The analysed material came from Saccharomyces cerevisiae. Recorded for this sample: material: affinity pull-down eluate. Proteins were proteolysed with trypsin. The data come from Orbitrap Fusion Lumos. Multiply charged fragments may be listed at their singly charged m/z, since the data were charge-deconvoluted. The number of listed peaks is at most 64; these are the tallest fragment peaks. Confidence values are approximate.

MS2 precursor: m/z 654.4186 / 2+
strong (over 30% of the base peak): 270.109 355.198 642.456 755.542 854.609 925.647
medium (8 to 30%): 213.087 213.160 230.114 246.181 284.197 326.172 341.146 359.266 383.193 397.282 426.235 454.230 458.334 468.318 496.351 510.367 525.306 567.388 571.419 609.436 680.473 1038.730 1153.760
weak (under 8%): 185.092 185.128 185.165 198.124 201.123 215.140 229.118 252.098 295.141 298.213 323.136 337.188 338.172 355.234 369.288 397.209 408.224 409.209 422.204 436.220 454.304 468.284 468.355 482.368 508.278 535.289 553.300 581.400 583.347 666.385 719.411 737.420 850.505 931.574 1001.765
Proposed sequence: GPDLAVLALVIVK 0.99
PTMs: none; Monoisotopic mass: 1306.8224 Da; Precursor error: +0.2 ppm; Share of listed intensity explained: 79%; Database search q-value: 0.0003; From protein: Small ribosomal subunit protein eS6A (RPS6A, P0CX37); Precursor neutral mass: 1306.823 Da; Cleavage: one end was not made by the enzyme; Residues the ladder does not order: G1-P2, V12-K13
Assignments: y2 = 246.181; y3 = 359.266; y4 = 458.334; y5 = 571.419; y6 = 642.456; y7 = 755.542; y8 = 854.609; y9 = 925.647; y10 = 1038.730; y11 = 1153.760; b3 = 270.109; b4 = 383.193; b5 = 454.230; b6 = 553.300; b7 = 666.385; b8 = 737.420; b9 = 850.505; b3-H2O = 252.098; b5-H2O = 436.220; b6-H2O = 535.289; b8-H2O = 719.411; a4 = 355.198; a5 = 426.235; a6 = 525.306; int. PD-CO = 185.092; int. LA = 185.128; int. VL-CO = 185.165; int. DL-CO = 201.123; int. PD = 213.087; int. VL = 213.160; int. DL = 229.118; int. LAV = 284.197; int. LAL = 298.213; int. PDL = 326.172; int. AVLA = 355.234; int. PDLA = 397.209; int. LAVL = 397.282